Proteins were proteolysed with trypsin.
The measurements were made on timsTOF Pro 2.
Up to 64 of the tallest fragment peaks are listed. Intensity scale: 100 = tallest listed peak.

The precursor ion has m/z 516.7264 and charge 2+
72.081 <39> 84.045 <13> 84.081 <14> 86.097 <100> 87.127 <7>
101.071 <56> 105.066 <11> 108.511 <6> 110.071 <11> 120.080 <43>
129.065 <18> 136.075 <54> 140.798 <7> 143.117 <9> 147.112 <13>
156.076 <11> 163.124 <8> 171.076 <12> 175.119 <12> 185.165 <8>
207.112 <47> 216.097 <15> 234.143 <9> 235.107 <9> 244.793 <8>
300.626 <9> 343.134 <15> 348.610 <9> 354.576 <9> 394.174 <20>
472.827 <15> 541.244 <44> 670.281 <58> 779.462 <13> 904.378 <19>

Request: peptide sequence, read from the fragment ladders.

The precursor sits at m/z 516.7264 with charge 2+, so the neutral mass is 1031.438 Da.

From a start of water plus a proton (19.018), the y ions read from the C-terminal end:
y1 147.112: +128.094 = K
y2 234.143: +87.031 = S
y3 394.174: +160.031 = C(+57.02)
y4 541.244: +147.070 = F
y5 670.281: +129.037 = E
y7 904.378: +234.097 = a gap that may be A + Y, or F + S, or H + P (this step gives no order)
The gap from the last y ion to the whole peptide (MH+) is 128.07, which corresponds to a gap that may be Q, or A + G (this step gives no order)

Start at 1.007 (a proton) and follow the b series from the N-terminus:
b(n) 129.065: +128.058 = a gap that may be Q, or A + G (this step gives no order)
b(n) 216.097: +87.032 = S

Across the two ladders, b 216.097 to the complement of y 670.281: 147.07 = F

Combined: {128.058}SFEFC(+57.02)SK. These steps give only the mass of each gap.

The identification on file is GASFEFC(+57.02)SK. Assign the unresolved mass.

- GA: calculated 128.059, observed 128.058
The whole peptide comes to 1031.438 Da, against 1031.438 measured.

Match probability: 99%
Marked peaks:
y1	147.112
y2	234.143
y3	394.174
y4	541.244
y5	670.281
y7	904.378
b2	129.065
b3	216.097
a2	101.071
imm E-H2O	84.045
imm K-NH3	84.081
imm F	120.080